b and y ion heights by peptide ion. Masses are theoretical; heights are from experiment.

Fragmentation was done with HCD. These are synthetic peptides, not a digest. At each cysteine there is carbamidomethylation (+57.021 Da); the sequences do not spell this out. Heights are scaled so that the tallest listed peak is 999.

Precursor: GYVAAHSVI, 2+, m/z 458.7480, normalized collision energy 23
- (132.102,922) [y1]
- (221.092,960) [b2]
- (231.170,51) [y2]
- (320.160,371) [b3]
- (348.706,410) [y7(2+)]
- (391.198,51) [b4]
- (455.261,128) [y4]
- (526.298,243) [y5]
- (597.336,999) [y6]
- (686.326,218) [b7]
- (696.404,973) [y7]
- (785.394,653) [b8]

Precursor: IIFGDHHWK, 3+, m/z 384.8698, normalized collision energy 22
- (147.113,40) [y1]
- (227.175,100) [b2]
- (304.159,40) [y4(2+)]
- (333.192,60) [y2]
- (361.672,10) [y5(2+)]
- (390.183,80) [y6(2+)]
- (463.717,999) [y7(2+)]
- (470.251,30) [y3]
- (520.259,300) [y8(2+)]
- (607.310,30) [y4]
- (722.337,20) [y5]
- (779.358,80) [y6]
- (926.427,20) [y7]

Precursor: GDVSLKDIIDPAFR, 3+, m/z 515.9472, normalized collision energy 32
- (173.056,40) [b2]
- (175.119,50) [y1]
- (245.642,240) [y4(2+)]
- (272.124,30) [b3]
- (303.156,30) [y5(2+)]
- (322.187,50) [y2]
- (359.156,30) [b4]
- (393.224,130) [y3]
- (472.240,30) [b5]
- (490.277,999) [y4]
- (537.801,50) [y9(2+)]
- (600.335,10) [b6]
- (605.304,230) [y5]
- (637.859,40) [y11(2+)]
- (687.393,20) [y12(2+)]
- (715.362,150) [b7]
- (718.388,70) [y6]
- (828.446,200) [b8]
- (831.472,30) [y7]
- (941.530,10) [b9]
- (946.499,70) [y8]
- (1056.557,20) [b10]

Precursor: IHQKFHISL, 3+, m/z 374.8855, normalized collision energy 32
- (110.071,999) [imm H]
- (132.102,460) [y1]
- (219.134,320) [y2]
- (251.150,749) [b2]
- (379.209,160) [b3]
- (396.219,390) [b6(2+)]
- (452.761,20) [b7(2+)]
- (469.277,40) [y4]
- (496.277,160) [b8(2+)]
- (505.283,50) [y8(2+)]
- (507.304,20) [b4]
- (654.372,100) [b5]
- (744.440,20) [y6]
- (791.431,50) [b6]

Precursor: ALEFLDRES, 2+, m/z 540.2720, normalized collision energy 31
- (106.050,20) [y1]
- (185.128,569) [b2]
- (310.156,40) [y5(2+)]
- (314.171,170) [b3]
- (383.690,10) [y6(2+)]
- (391.194,220) [y3]
- (461.239,30) [b4]
- (506.221,440) [y4]
- (619.305,569) [y5]
- (766.373,969) [y6]
- (845.452,20) [b7]
- (895.416,999) [y7]
- (1008.500,30) [y8]

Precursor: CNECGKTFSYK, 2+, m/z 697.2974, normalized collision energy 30
- (147.113,629) [y1]
- (275.081,819) [b2]
- (310.176,609) [y2]
- (397.208,599) [y3]
- (404.123,529) [b3]
- (495.739,100) [y8(2+)]
- (544.277,370) [y4]
- (560.261,190) [y9(2+)]
- (617.282,370) [y10(2+)]
- (645.324,739) [y5]
- (830.441,709) [y7]
- (850.318,80) [b7]
- (990.471,999) [y8]
- (997.387,70) [b8]
- (1084.419,100) [b9]
- (1119.514,729) [y9]
- (1233.557,210) [y10]

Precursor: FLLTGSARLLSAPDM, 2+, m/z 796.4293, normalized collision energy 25
- (261.160,280) [b2]
- (265.085,30) [y2]
- (362.138,999) [y3]
- (374.244,70) [b3]
- (433.175,150) [y4]
- (475.292,50) [b4]
- (520.207,60) [y5]
- (580.345,20) [b11(2+)]
- (615.864,10) [b12(2+)]
- (633.291,10) [y6]
- (666.353,40) [y13(2+)]
- (721.904,20) [b14(2+)]
- (846.483,20) [b8]
- (902.476,30) [y8]
- (959.567,30) [b9]
- (973.514,30) [y9]
- (1060.546,40) [y10]
- (1072.651,180) [b10]
- (1117.567,150) [y11]
- (1159.683,110) [b11]
- (1218.615,190) [y12]
- (1230.720,500) [b12]
- (1331.699,110) [y13]

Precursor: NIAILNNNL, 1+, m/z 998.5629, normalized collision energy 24
- (228.134,110) [b2]
- (299.171,370) [b3]
- (360.188,90) [y3]
- (412.255,889) [b4]
- (474.231,380) [y4]
- (525.340,450) [b5]
- (587.315,999) [y5]
- (639.382,290) [b6]
- (700.399,380) [y6]
- (753.425,330) [b7]
- (771.436,370) [y7]
- (867.468,420) [b8]

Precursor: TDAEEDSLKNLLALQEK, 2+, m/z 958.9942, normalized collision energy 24
- (147.113,60) [y1]
- (217.082,30) [b2]
- (276.155,170) [y2]
- (288.119,50) [b3]
- (404.214,240) [y3]
- (417.162,80) [b4]
- (517.298,250) [y4]
- (546.204,60) [b5]
- (588.335,320) [y5]
- (608.788,30) [b11(2+)]
- (628.882,40) [y11(2+)]
- (661.231,130) [b6]
- (665.330,20) [b12(2+)]
- (686.396,80) [y12(2+)]
- (700.849,120) [b13(2+)]
- (701.419,140) [y6]
- (748.263,70) [b7]
- (750.917,210) [y13(2+)]
- (757.391,70) [b14(2+)]
- (814.503,100) [y7]
- (815.438,100) [y14(2+)]
- (821.420,50) [b15(2+)]
- (850.957,999) [y15(2+)]
- (861.347,120) [b8]
- (885.941,120) [b16(2+)]
- (908.470,60) [y16(2+)]
- (928.546,310) [y8]
- (989.442,70) [b9]
- (1056.641,240) [y9]
- (1103.485,60) [b10]
- (1169.725,80) [y10]
- (1216.569,130) [b11]
- (1256.757,200) [y11]
- (1329.653,200) [b12]
- (1371.784,120) [y12]
- (1400.690,180) [b13]
- (1500.827,60) [y13]
- (1513.774,200) [b14]
- (1629.869,20) [y14]
- (1641.833,80) [b15]
- (1770.876,50) [b16]

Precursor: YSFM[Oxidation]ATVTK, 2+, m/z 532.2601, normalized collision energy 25
- (147.113,140) [y1]
- (248.160,220) [y2]
- (251.103,649) [b2]
- (333.678,20) [y6(2+)]
- (347.229,90) [y3]
- (398.171,60) [b3]
- (407.212,959) [y7(2+)]
- (448.277,160) [y4]
- (450.728,200) [y8(2+)]
- (519.314,370) [y5]
- (545.206,90) [b4]
- (616.244,30) [b5]
- (666.349,480) [y6]
- (717.291,20) [b6]
- (813.417,999) [y7]
- (816.360,20) [b7]
- (900.450,779) [y8]
- (917.407,20) [b8]

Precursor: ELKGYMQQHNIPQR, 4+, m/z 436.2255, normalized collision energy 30
- (175.119,200) [y1]
- (200.619,110) [y3(2+)]
- (303.178,130) [y2]
- (382.712,100) [y6(2+)]
- (400.230,999) [y3]
- (510.770,30) [y8(2+)]
- (513.314,100) [y4]
- (558.269,20) [b9(2+)]
- (576.291,130) [y9(2+)]
- (591.314,30) [b5]
- (615.290,30) [b10(2+)]
- (627.357,170) [y5]
- (686.333,30) [y11(2+)]
- (764.416,90) [y6]
- (892.475,10) [y7]